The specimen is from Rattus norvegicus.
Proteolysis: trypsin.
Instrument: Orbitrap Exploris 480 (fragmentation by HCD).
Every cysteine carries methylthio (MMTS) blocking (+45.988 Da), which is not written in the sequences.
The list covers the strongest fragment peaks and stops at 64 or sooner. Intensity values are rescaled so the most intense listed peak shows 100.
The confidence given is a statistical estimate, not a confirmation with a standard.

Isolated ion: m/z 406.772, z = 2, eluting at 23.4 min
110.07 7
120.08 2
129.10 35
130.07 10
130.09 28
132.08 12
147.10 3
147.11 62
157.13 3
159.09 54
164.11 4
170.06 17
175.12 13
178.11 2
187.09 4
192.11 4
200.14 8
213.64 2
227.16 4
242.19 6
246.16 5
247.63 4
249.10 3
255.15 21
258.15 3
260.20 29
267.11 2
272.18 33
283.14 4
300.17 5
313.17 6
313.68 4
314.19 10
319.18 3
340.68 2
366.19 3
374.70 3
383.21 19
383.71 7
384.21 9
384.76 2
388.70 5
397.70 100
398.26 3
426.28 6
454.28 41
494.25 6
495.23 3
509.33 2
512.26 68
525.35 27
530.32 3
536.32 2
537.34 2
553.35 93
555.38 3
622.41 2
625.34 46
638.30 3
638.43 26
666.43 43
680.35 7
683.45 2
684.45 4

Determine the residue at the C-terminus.
The residue is lysine (K).

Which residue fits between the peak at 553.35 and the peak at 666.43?
Taking the difference yields 113.08, in agreement with leucine or isoleucine (L/I), residue mass 113.08.

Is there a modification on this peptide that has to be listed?
Nope.

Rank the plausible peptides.
RTPVVLK
Assignment confidence: 95%
Other possibilities: none close

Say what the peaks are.
129.10 y1-H2O, 130.09 y1-NH3, 147.11 y1, 242.19 y2-H2O, 258.15 b2, 260.20 y2, 398.26 parent-NH3^2+, 426.28 a4, 454.28 b4, 525.35 a5, 536.32 b5-NH3, 553.35 b5, 555.38 y5, 638.43 a6, 666.43 b6